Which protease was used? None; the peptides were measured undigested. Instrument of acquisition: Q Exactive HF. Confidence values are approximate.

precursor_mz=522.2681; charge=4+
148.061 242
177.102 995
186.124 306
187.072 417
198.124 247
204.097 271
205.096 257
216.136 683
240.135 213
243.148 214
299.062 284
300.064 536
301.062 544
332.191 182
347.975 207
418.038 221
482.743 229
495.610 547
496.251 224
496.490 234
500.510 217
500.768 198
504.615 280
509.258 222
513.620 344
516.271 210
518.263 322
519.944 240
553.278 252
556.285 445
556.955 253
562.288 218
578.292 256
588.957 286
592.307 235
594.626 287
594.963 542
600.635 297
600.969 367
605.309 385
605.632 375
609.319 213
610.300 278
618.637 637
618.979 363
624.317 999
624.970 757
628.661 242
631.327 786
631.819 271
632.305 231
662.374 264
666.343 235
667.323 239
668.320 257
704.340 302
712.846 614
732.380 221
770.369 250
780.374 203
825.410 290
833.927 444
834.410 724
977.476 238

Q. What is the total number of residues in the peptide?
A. Residues: 19.

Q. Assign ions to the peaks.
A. 204.10 [y2+], 332.19 [y3+], 977.48 [y8+], 553.28 [y9++], 631.33 [y11++], 712.85 [y12++], 518.26 [y13+++], 833.93 [y15++], 556.29 [y15+++], 605.31 [y16+++], 624.32 [y17+++], 500.51 [y18++++], 216.14 [b2+], 662.37 [b7+], 825.41 [b8+], 666.34 [b18+++], 187.07 [y2-NH3+], 704.34 [y12-NH3++], 198.12 [b2-H2O+], 482.74 [b10-NH3++], 243.15 [int GGK]

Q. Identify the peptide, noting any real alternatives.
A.
#1 SKGFGGKYGVQKDRMDKNA (0.99)